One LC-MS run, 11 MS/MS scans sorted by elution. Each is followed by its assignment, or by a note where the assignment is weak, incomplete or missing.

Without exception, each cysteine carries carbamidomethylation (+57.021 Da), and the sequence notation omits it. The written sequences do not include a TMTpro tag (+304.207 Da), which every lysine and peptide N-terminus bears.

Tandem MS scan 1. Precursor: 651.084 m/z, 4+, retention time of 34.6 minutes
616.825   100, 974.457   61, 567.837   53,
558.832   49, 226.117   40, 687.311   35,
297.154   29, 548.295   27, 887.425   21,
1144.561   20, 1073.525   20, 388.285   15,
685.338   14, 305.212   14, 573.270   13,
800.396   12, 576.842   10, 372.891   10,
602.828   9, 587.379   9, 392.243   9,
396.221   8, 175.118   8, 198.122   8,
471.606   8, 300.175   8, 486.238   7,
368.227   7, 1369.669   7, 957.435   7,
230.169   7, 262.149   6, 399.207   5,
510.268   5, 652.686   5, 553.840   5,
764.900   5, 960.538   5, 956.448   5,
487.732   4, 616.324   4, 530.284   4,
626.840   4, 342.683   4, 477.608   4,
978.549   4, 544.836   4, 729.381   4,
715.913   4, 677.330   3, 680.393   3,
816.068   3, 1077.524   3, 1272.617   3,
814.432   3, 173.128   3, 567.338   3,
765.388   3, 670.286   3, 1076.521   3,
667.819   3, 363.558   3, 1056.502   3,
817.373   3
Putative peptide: SSS(ph)PGKPQAVSSLNSSHSR
Assignment confidence: 0.75
Other possibilities: SS(ph)SPGKPQAVSSLNSSHSR (0.25)
The doubt is over which residue is modified.
Measured neutral mass: 2600.307 Da
Fragment matches (top candidate): 175.118 (y1), 198.122 (int. PQ-CO), 226.117 (int. PQ), 262.149 (y2), 297.154 (int. PQA), 305.212 (cleaved tag), 392.243 (b1), 396.221 (int. PQAV), 399.207 (y3), 486.238 (y4), 487.732 (y9++), 548.295 (b3-H3PO4), 567.837 (b6-H3PO4++), 573.270 (y5), 587.379 (int. PGK), 616.825 (b6++), 652.686 (y16+++), 670.286 (y6-NH3), 680.393 (b8-H3PO4++), 685.338 (y13++), 687.311 (y6), 715.913 (b9-H3PO4++), 729.381 (b8++), 764.900 (b9++), 800.396 (y7), 814.432 (b10++), 887.425 (y8), 956.448 (y9-H2O), 957.435 (y9-NH3), 974.457 (y9), 1056.502 (y10-NH3), 1073.525 (y10), 1144.561 (y11), 1272.617 (y12), 1369.669 (y13)

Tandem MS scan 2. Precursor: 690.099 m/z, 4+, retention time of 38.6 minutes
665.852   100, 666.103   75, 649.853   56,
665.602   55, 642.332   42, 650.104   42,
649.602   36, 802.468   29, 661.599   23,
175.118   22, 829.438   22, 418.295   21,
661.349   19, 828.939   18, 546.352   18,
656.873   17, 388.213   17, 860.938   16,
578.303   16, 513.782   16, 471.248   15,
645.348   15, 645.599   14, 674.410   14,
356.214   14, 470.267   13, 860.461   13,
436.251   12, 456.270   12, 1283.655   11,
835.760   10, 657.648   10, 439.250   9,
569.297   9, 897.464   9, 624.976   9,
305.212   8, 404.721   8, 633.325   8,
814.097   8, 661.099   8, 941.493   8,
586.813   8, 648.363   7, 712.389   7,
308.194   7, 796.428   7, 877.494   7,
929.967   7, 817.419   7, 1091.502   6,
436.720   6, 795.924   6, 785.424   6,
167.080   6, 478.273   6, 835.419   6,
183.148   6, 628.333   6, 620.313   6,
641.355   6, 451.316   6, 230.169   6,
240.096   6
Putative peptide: LQQQHSEQPPLQPS(ph)PVM(ox)TRR
Assignment confidence: 0.98
Mods: phosphorylation on S14 and oxidation on M17; Theoretical neutral mass: 2756.3754 Da; Bonds covered: 11 of 19; Measured neutral mass: 2756.367 Da
Fragment matches: 175.118 (y1), 305.212 (cleaved tag), 308.194 (int. PPL), 356.214 (y6-CH4SO++), 388.213 (y6++), 418.295 (b1), 436.251 (int. QPPL), 470.267 (b5++), 471.248 (y8-H3PO4++), 513.782 (b6++), 546.352 (b2), 569.297 (b7-H2O++), 578.303 (b7++), 633.325 (b8-H2O++), 642.332 (b8++), 665.602 (precursor-H3PO4++++), 665.852 (precursor-H3PO4++++ isotope), 666.103 (precursor-H3PO4++++ 2nd isotope), 674.410 (b3), 795.924 (b11++), 796.428 (b11++ isotope), 802.468 (b4), 817.419 (y14-H3PO4++), 860.938 (y15-H3PO4++), 941.493 (y8-H3PO4), 1283.655 (b8)

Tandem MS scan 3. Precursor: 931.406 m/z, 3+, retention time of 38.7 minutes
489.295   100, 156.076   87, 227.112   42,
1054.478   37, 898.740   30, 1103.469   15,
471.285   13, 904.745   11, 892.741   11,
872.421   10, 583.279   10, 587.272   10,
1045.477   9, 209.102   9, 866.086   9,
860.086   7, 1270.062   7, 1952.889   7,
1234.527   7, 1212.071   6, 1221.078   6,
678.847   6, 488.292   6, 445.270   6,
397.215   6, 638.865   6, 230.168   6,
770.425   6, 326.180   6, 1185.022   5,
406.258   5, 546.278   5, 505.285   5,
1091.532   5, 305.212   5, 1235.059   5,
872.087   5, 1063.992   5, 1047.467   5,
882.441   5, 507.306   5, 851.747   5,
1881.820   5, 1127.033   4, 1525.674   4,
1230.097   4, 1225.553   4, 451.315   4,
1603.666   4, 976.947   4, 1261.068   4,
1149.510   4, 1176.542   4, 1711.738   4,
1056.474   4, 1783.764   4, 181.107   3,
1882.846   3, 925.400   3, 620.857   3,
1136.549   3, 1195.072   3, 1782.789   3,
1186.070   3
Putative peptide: TT(ph)PPPGRPPAPSS(ph)EEEDGEAVAH
Assignment confidence: 0.50
Other possibilities: TT(ph)PPPGRPPAPS(ph)SEEEDGEAVAH (0.40)
The doubt is over which residue is modified.
Measured neutral mass: 2791.196 Da
Fragment matches (top candidate): 156.076 (y1), 209.102 (y2-H2O), 227.112 (y2), 305.212 (cleaved tag), 326.180 (y3), 397.215 (y4), 406.258 (b1), 489.295 (b2-H3PO4), 505.285 (int. PPPGR), 546.278 (b7++), 583.279 (y6), 587.272 (b2), 678.847 (b10++), 898.740 (precursor-H3PO4+++), 925.400 (precursor-H2O+++), 1054.478 (y21-H3PO4++), 1056.474 (b17-H3PO4++), 1103.469 (y21++), 1149.510 (b19-H3PO4++), 1185.022 (b20-H3PO4++), 1603.666 (y16-H3PO4)

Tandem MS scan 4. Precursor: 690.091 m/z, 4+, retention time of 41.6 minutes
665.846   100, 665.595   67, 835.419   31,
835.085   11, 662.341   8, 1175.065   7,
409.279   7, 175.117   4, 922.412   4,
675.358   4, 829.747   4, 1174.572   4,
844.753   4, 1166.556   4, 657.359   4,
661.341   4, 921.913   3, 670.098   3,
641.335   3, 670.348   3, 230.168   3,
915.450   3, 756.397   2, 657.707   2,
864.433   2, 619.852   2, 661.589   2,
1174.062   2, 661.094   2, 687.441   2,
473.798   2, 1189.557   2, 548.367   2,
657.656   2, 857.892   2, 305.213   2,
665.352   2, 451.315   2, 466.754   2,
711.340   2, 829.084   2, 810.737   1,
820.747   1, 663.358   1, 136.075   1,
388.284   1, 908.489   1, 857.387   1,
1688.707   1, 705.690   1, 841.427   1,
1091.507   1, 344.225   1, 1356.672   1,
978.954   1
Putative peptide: T(ph)ASETRSEGSEYEEIPKR
Assignment confidence: 0.50
Other possibilities: TAS(ph)ETRSEGSEYEEIPKR (0.35); TASET(ph)RSEGSEYEEIPKR (0.05)
The doubt is over which residue is modified.
Measured neutral mass: 2756.335 Da
Fragment matches (top candidate): 136.075 (immonium Y), 175.117 (y1), 305.213 (cleaved tag), 344.225 (y3-NH3++), 409.279 (y4++), 466.754 (b6-H3PO4++), 473.798 (y5++), 619.852 (y7++), 662.341 (y14+++), 665.595 (precursor-H3PO4++++), 665.846 (precursor-H3PO4++++ isotope), 675.358 (b4-H3PO4), 687.441 (y3-NH3), 711.340 (b11-H3PO4++), 756.397 (y10++), 857.387 (b13-H3PO4++), 857.892 (b13-H3PO4++ isotope), 864.433 (y12++), 921.913 (b14-H3PO4++), 922.412 (b14-H3PO4++ isotope)

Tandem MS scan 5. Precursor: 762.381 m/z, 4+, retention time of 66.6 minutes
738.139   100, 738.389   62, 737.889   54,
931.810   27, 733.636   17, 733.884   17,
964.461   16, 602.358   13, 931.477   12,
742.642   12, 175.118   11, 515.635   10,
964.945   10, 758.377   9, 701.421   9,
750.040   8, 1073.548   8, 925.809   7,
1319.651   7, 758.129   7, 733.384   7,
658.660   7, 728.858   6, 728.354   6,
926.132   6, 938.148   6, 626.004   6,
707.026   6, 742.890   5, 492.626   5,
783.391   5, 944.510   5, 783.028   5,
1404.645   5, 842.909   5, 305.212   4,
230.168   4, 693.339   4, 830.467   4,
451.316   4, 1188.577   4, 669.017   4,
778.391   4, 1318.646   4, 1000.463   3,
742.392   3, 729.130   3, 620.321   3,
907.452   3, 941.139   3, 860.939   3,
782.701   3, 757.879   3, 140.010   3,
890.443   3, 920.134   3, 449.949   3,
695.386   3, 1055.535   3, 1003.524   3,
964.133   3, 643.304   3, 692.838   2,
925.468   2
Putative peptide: VQRPKEES(ph)SEDENEVSNILR
Assignment confidence: 0.75
Other possibilities: VQRPKEESS(ph)EDENEVSNILR (0.10)
The doubt is over which residue is modified.
Measured neutral mass: 3045.495 Da
Fragment matches (top candidate): 175.118 (y1), 305.212 (cleaved tag), 492.626 (b7+++), 602.358 (y5), 620.321 (b10+++), 658.660 (b11+++), 701.421 (y6), 737.889 (precursor-H3PO4++++), 738.139 (precursor-H3PO4++++ isotope), 738.389 (precursor-H3PO4++++ 2nd isotope), 757.879 (precursor-H2O++++), 758.129 (precursor-NH3++++), 758.377 (precursor-NH3++++ isotope), 782.701 (b14+++), 783.028 (b14+++ isotope), 830.467 (y7), 944.510 (y8), 1055.535 (y9-H2O), 1073.548 (y9), 1188.577 (y10), 1404.645 (y12)

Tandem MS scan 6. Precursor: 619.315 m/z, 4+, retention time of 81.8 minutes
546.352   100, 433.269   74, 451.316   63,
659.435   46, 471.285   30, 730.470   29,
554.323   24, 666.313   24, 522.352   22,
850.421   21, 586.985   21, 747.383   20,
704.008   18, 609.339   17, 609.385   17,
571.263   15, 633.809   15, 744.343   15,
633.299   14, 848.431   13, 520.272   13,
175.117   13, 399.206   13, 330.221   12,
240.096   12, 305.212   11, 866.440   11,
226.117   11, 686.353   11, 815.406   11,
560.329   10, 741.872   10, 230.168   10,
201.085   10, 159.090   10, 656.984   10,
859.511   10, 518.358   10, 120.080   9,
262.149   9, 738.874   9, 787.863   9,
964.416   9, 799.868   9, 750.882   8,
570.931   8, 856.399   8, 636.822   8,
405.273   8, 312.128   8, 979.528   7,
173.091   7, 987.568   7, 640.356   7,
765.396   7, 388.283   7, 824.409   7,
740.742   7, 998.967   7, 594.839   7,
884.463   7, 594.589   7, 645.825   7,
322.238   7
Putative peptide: QLLAEQVSSHITSS(ph)PLHSR
Assignment confidence: 0.80
Other possibilities: QLLAEQVSSHITS(ph)SPLHSR (0.15)
The doubt is over which residue is modified.
Measured neutral mass: 2473.231 Da
Fragment matches (top candidate): 173.091 (int. AE-CO), 175.117 (y1), 201.085 (int. AE), 262.149 (y2), 305.212 (cleaved tag), 312.128 (int. SSH), 399.206 (y3), 405.273 (a1), 433.269 (b1), 518.358 (a2), 546.352 (b2), 609.339 (y5), 645.825 (y12-H3PO4++), 659.435 (b3), 730.470 (b4), 744.343 (y13++), 765.396 (y7-H3PO4), 799.868 (y14-NH3++), 859.511 (b5), 866.440 (y8-H3PO4), 964.416 (y8), 979.528 (y9-H3PO4), 987.568 (b6)

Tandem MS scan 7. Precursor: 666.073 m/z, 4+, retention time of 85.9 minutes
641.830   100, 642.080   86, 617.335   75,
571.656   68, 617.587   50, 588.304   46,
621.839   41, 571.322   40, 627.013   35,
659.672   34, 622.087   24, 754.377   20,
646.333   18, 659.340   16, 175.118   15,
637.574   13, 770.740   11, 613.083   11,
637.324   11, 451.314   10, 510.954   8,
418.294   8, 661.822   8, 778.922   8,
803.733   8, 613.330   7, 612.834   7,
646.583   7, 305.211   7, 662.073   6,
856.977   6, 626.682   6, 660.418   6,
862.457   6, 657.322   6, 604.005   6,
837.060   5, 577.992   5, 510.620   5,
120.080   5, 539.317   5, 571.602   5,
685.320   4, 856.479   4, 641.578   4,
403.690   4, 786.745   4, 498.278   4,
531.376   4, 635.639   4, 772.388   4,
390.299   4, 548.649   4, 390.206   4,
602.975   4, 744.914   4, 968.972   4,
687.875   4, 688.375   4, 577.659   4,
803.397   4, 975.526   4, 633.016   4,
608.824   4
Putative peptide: LLEGEEERLRLS(ph)PS(ph)PTSQR
Assignment confidence: 0.99
Mods: phosphorylation on S12 and phosphorylation on S14; Theoretical neutral mass: 2660.2897 Da; Bonds covered: 8 of 18; Measured neutral mass: 2660.263 Da
Fragment matches: 175.118 (y1), 305.211 (cleaved tag), 390.206 (y3), 390.299 (a1), 418.294 (b1), 510.620 (b10+++), 510.954 (b10+++ isotope), 531.376 (b2), 588.304 (y5), 641.578 (precursor-H3PO4++++), 657.322 (y6-H3PO4), 660.418 (b3), 661.822 (precursor-NH3++++), 662.073 (precursor-NH3++++ isotope), 754.377 (y7-H3PO4), 856.479 (b12-H3PO4++), 856.977 (b12-H3PO4++ isotope), 975.526 (b6)

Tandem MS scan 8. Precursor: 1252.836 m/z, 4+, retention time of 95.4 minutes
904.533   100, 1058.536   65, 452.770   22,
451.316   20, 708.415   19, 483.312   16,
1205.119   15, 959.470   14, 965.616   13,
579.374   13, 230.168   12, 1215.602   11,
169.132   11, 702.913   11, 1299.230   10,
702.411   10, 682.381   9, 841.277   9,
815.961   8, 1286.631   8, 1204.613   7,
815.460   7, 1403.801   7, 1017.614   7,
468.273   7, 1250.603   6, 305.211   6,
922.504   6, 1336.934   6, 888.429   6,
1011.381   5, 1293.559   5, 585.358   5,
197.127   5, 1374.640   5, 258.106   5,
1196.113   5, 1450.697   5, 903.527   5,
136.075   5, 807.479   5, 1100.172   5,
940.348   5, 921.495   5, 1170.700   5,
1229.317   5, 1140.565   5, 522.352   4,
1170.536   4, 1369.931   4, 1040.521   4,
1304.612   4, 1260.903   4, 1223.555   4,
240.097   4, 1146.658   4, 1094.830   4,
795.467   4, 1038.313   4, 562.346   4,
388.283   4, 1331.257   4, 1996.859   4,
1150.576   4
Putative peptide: LKNGFPHPEPDCNPSEAASEES(ph)NS(ph)EIEQEIPVEQK
Assignment confidence: 0.10
Other possibilities: LKNGFPHPEPDCNPSEAAS(ph)EES(ph)NSEIEQEIPVEQK (0.10); LKNGFPHPEPDCNPSEAAS(ph)EESNS(ph)EIEQEIPVEQK (0.10); LKNGFPHPEPDCNPS(ph)EAAS(ph)EESNSEIEQEIPVEQK (0.10)
The doubt is over which residue is modified.
Measured neutral mass: 5007.315 Da
Fragment matches (top candidate): 305.211 (cleaved tag), 451.316 (y1), 452.770 (y5++), 562.346 (y2-NH3), 579.374 (y2), 708.415 (y3), 807.479 (y4), 904.533 (y5), 1017.614 (y6), 1146.658 (y7)

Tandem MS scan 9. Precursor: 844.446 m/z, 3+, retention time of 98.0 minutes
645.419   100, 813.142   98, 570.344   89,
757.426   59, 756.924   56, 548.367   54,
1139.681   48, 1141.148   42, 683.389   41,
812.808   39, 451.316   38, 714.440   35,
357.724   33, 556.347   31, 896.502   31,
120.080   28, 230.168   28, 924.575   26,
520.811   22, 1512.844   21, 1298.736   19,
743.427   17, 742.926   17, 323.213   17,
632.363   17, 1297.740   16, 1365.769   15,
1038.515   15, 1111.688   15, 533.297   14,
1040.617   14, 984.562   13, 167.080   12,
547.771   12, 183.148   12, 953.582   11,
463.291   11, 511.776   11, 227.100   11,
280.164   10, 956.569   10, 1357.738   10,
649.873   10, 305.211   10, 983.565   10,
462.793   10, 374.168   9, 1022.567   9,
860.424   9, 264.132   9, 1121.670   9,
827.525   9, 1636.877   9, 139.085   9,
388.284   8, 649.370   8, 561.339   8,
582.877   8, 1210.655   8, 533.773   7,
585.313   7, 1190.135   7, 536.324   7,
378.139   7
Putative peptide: M(ox)GTPAEQAQGERNVPPPK
Assignment confidence: 0.90
Mods: oxidation on M1; Theoretical neutral mass: 2530.3459 Da; Bonds covered: 5 of 17; Measured neutral mass: 2530.316 Da
Fragment matches: 305.211 (cleaved tag), 323.213 (y3++), 451.316 (y1), 548.367 (y2), 556.347 (y7++), 645.419 (y3), 649.370 (y9++), 649.873 (y9++ isotope), 1111.688 (y7), 1297.740 (y9), 1298.736 (y9 isotope)

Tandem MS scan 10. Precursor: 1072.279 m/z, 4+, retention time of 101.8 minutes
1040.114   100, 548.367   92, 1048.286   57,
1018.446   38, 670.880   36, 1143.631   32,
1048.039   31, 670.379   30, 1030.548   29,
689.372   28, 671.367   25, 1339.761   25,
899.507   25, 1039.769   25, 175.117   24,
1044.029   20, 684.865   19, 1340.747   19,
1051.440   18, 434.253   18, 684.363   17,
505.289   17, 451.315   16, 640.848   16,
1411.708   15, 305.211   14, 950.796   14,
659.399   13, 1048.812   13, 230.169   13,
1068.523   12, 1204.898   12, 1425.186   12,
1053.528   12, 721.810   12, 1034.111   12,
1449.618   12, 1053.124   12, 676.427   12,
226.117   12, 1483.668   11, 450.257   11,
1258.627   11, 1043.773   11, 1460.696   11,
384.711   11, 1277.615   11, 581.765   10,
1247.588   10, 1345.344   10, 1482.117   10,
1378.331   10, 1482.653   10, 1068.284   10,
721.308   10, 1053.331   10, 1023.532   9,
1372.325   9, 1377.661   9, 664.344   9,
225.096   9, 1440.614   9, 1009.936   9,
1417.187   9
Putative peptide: EAPSPLMIHSPQMSQFQSLTHQS(ph)PPQQNVQPK
Assignment confidence: 0.25
Other possibilities: EAPSPLMIHSPQMS(ph)QFQSLTHQSPPQQNVQPK (0.25); EAPSPLMIHSPQMSQFQS(ph)LTHQSPPQQNVQPK (0.20); EAPSPLMIHS(ph)PQMSQFQSLTHQSPPQQNVQPK (0.15)
The doubt is over which residue is modified.
Measured neutral mass: 4285.087 Da
Fragment matches (top candidate): 305.211 (cleaved tag), 434.253 (b1), 451.315 (y1), 505.289 (b2), 548.367 (y2), 640.848 (b9++), 659.399 (y3-NH3), 670.379 (y9++), 670.880 (y9++ isotope), 671.367 (b4-H2O), 676.427 (y3), 684.363 (b10++), 684.865 (b10++ isotope), 689.372 (b4), 899.507 (b6), 1030.548 (b7), 1143.631 (b8), 1339.761 (y9), 1425.186 (b23-H3PO4++)

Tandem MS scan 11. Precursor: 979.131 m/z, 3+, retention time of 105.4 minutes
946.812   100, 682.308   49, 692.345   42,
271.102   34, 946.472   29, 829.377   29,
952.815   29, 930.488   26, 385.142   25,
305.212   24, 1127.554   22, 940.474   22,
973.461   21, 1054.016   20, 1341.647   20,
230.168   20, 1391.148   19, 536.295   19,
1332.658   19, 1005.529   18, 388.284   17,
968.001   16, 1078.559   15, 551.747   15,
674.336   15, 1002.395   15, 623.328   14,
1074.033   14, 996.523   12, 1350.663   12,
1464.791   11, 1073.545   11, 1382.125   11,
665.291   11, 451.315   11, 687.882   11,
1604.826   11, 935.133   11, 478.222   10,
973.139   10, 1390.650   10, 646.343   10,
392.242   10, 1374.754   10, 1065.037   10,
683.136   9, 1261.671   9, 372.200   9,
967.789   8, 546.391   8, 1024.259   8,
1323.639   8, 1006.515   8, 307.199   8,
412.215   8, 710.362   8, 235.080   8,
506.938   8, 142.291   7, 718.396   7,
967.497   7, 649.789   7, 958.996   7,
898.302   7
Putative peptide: SGSSS(ph)PDSEITELKFPSINHD
Assignment confidence: 0.98
Mods: phosphorylation on S5; Theoretical neutral mass: 2934.4145 Da; Bonds covered: 12 of 20; Measured neutral mass: 2934.371 Da
Fragment matches: 271.102 (y2), 305.212 (cleaved tag), 385.142 (y3), 392.242 (b1), 412.215 (int. PSIN), 536.295 (b3), 546.391 (int. LK), 623.328 (b4), 665.291 (y6-NH3), 682.308 (y6), 687.882 (y9++), 692.345 (b5-H3PO4), 829.377 (y7), 946.472 (precursor-H3PO4+++), 958.996 (y14-NH3++), 967.497 (y14++), 968.001 (y14++ isotope), 973.139 (precursor-H2O+++), 973.461 (precursor-NH3+++), 1002.395 (b7), 1054.016 (b14++), 1065.037 (y16-NH3++), 1073.545 (y16++), 1078.559 (b15-H3PO4++), 1127.554 (b15++), 1261.671 (y8), 1374.754 (y9), 1604.826 (y11)

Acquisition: Organisms in this study: Homo sapiens and Bos taurus. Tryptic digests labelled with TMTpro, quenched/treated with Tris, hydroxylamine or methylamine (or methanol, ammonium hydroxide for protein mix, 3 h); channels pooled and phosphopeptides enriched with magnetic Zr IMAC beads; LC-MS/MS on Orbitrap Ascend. Experimental condition: strain: Expi293; material: cell line tryptic peptides; treatment: pooled quench conditions; extract: phosphopeptide enriched (Zr IMAC); pooled channels: Tris, hydroxylamine, methylamine quench. Enzyme: trypsin. Fragmentation was carried out by HCD, with Orbitrap Ascend as the instrument.